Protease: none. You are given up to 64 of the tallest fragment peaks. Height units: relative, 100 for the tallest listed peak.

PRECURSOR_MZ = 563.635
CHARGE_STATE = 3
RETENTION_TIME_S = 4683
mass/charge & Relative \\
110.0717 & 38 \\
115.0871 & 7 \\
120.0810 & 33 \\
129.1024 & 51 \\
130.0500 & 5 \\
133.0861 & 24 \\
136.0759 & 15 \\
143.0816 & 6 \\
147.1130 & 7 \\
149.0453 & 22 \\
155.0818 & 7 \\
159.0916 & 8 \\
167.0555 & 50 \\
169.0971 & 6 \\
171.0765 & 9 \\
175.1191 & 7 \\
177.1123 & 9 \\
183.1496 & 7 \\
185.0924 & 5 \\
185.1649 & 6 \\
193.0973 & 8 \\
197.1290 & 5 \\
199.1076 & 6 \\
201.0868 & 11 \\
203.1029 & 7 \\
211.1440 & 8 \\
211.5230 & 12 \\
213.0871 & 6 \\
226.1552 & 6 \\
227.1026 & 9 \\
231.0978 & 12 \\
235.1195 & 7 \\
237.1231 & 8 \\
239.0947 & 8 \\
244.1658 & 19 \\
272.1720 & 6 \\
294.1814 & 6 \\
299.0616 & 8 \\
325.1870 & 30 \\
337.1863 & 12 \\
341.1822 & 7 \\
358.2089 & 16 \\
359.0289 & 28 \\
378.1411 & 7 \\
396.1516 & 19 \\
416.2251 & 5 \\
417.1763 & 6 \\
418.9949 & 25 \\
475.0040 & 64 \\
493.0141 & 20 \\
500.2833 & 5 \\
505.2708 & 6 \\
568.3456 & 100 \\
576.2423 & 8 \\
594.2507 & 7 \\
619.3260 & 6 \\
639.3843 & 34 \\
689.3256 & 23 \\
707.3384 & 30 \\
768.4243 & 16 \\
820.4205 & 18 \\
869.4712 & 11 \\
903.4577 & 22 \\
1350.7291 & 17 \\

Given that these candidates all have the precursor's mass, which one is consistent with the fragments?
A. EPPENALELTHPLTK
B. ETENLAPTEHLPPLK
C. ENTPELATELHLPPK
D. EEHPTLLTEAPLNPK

D, that is, EEHPTLLTEAPLNPK.

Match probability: 99%
Assignments: y1 147.1130, y2 244.1658, y3 358.2089, y5 568.3456, y6 639.3843, y7 768.4243, y8 869.4712, b3 396.1516, b5 594.2507, b6 707.3384, b7 820.4205, y1-H2O 129.1024, y2-H2O 226.1552, y3-NH3 341.1822, b3-H2O 378.1411, b5-H2O 576.2423, b6-H2O 689.3256, b8-H2O 903.4577, a2 231.0978, PLN internal 325.1870, imm(H) 110.0717